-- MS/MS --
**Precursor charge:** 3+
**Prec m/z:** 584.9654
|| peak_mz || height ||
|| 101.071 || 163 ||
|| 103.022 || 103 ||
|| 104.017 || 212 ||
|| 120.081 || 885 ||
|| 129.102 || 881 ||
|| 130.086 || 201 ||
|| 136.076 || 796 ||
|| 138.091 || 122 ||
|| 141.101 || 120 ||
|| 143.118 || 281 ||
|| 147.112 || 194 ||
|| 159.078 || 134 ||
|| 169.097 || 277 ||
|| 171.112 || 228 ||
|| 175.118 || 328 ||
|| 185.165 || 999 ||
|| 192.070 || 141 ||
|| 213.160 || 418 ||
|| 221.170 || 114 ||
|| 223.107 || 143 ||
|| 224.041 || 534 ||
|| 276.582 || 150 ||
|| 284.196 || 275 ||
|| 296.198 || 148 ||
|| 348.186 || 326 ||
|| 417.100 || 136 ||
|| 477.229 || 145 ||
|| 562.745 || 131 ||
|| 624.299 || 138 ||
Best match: VIAVEPAGAASYFESNK - 90%
Formula: C79H121N19O26; Calculated mass: 1751.8730 Da; Error: +0.8 ppm; Bond coverage: 6 of 16; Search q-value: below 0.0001; Protein's organism: Bacillus subtilis; Residues whose order the peaks leave open: V1-I2, V4-Y12, S15-N16
Peak identities:
120.081  F immonium
129.102  y1-H2O
130.086  y1-NH3
136.076  Y immonium
141.101  internal PA-CO
143.118  internal AV-CO
147.112  y1
159.078  internal AS
169.097  internal PA
171.112  internal AV
185.165  a2
213.160  b2
284.196  b3
348.186  y3
477.229  y4
624.299  y5

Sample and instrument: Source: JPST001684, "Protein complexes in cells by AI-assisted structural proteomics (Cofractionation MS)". The sample was obtained from Bacillus subtilis subsp. subtilis str. 168. Recorded for this sample: strain: 168. Cleaved with trypsin. The mass spectrometer was Q Exactive.